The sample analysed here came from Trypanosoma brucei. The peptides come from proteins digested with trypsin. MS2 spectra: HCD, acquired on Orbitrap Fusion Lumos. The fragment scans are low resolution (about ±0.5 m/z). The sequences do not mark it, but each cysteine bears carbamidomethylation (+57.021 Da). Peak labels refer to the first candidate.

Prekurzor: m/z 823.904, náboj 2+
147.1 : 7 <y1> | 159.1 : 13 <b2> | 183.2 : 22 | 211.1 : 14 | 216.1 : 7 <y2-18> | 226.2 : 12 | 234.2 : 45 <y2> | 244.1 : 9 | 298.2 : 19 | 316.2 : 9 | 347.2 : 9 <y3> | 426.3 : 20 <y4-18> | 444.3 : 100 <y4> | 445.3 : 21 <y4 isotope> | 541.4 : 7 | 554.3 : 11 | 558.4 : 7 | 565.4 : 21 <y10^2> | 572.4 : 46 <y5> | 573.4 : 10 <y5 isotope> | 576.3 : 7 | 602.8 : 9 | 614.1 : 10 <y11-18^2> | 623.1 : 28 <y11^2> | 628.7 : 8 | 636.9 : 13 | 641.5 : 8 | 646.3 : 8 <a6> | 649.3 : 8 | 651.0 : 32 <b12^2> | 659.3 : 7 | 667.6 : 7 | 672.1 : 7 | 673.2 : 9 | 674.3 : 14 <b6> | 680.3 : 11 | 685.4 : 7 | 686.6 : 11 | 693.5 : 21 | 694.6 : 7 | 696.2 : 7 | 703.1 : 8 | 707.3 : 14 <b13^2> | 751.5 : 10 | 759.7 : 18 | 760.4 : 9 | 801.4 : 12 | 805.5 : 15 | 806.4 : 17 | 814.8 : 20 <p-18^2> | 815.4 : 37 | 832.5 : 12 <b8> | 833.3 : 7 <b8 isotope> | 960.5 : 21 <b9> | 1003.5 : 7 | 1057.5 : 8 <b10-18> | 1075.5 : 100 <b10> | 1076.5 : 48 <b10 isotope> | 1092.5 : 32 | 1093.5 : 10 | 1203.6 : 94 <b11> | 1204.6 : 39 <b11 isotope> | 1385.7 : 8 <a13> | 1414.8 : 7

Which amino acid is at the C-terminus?
Lysine, i.e. K.

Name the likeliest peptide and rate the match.
SAEDDRSAQDKPLSK 0.99

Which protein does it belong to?
C2 domain-containing protein (Tb07.28B13.500, Q57WH0), residues 740 to 754.

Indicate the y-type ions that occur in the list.
y1, y2, y3, y4, y5, y10 and y11.

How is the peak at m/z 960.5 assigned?
The peak at m/z 960.5 is assigned to b9, which represents the first 9 residues (SAEDDRSAQ), charge 1+.